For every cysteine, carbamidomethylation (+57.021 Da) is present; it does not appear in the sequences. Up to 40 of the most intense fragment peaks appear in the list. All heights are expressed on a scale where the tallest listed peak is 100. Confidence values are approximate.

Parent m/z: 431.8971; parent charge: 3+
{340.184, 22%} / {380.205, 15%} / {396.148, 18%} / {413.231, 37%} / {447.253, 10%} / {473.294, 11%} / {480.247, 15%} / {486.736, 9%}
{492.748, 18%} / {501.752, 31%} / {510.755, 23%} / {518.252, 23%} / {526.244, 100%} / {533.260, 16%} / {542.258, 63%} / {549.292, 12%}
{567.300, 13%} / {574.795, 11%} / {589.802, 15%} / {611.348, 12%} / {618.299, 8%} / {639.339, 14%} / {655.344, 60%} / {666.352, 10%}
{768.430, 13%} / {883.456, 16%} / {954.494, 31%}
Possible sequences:
- PEIADIIEHEK (0.99)
Formula: C57H92N14O20
Monoisotopic mass: 1292.6612 Da
Precursor mass error: +6.4 ppm
Explained intensity: 37%
Bonds covered: 5 of 10
Measured neutral mass: 1292.669 Da
Cleavage: one end was not made by the enzyme
Residues whose order the peaks leave open: P1-I3, E8-K11
Labelled peaks: b3 at 340.18, y4 at 542.26, y10-H2O^2 at 589.80, b6 at 639.34, y5 at 655.34, y6 at 768.43, y7 at 883.46, y8 at 954.49

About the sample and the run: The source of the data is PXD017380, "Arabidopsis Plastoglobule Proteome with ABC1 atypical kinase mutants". Origin (species): Arabidopsis thaliana. Experimental condition: strain: Col-0; time: 2.5 weeks growth; medium: soil, 16 hour photoperiod. The peptides come from proteins digested with trypsin. Source instrument: Q Exactive.